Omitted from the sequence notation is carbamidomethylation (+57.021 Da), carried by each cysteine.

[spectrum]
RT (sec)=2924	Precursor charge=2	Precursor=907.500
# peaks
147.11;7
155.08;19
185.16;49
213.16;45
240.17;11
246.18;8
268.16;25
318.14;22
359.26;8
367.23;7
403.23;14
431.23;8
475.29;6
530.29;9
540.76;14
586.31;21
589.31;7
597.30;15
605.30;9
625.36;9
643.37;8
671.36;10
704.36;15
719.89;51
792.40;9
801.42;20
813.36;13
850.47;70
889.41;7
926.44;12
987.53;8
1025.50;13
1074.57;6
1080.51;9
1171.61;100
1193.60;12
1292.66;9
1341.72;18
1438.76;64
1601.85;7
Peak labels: 147.11 [y1 +K], 246.18 [y2 +V], 359.26 [y3 +L], 625.36 [y5 +HE], 850.47 [y7 +PQ], 987.53 [y8 +H], 1074.57 [y9 +S], 1171.61 [y10 +P], 586.31 [y10(2+)], 1341.72 [y12 +GL], 671.36 [y12(2+)], 1438.76 [y13 +P], 719.89 [y13(2+)], 1601.85 [y14 +Y], 801.42 [y14(2+)], 213.16 [b2 +VI], 530.29 [b5 +YPG], 643.37 [b6 +L], 792.40 [y14-H2O(2+)], 185.16 [a2], 155.08 [internal PG], 268.16 [internal PGL], 318.14 [internal YPG], 431.23 [internal IYPG], 589.31 [internal PGLPSH], 605.30 [internal PQHEL], 704.36 [internal PQHELV]
Ranking:
  VIYPGLPSHPQHELVK (0.99)
Modifications: none
Chemical formula: C85H132N22O22
Share of listed intensity explained: 82%
Bond coverage: 12 of 15

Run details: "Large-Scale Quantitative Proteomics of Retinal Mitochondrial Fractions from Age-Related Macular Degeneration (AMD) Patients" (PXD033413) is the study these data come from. Species: Homo sapiens. RPE pellets freeze/thawed, differential centrifugation to organelle-enriched fraction; surfactant cocktail extraction, precipitation, on-pellet tryptic digestion; nano-LC (65 cm C18, 180 min) Orbitrap Fusion Lumos DDA, HCD, 240k MS1 (IonStar label-free). Protease: trypsin. Mass spectrometer used: Orbitrap Fusion Lumos.